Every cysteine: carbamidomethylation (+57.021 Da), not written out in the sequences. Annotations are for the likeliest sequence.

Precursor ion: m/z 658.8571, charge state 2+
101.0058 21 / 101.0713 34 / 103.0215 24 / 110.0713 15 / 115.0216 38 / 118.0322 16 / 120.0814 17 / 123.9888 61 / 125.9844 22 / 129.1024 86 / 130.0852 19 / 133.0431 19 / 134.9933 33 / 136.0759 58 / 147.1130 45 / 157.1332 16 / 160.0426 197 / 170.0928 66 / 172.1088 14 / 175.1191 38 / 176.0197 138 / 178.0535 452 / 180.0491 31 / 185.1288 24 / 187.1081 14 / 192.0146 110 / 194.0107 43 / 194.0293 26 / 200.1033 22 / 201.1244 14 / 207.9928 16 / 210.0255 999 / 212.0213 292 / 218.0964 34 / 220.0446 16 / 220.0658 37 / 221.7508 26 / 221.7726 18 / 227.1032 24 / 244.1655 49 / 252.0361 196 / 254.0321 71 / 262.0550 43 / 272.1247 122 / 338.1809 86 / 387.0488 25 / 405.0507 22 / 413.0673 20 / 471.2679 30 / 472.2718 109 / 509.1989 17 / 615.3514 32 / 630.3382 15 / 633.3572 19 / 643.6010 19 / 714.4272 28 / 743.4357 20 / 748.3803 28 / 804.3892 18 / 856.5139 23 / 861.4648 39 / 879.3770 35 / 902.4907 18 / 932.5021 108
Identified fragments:
y1	147.1130
y6	633.3572
y7	748.3803
y8	861.4648
y9	932.5021
y12++	630.3382
b3	272.1247
y1-H2O	129.1024
y1-NH3	130.0852
y6-H2O	615.3514
Proposed peptide: GDVIALDEATGKK
Probability: 90%
Theoretical neutral mass: 1315.6983 Da; Explained intensity: 12%; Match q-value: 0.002; Measured neutral mass: 1315.700 Da; Order taken from the database: D2-V3, E8-K12

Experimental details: The proteins were cleaved with trypsin. What were the spectra measured on? Orbitrap Fusion. These are deconvoluted peaks, so an ion of higher charge, the precursor included, can appear at its 1+ m/z.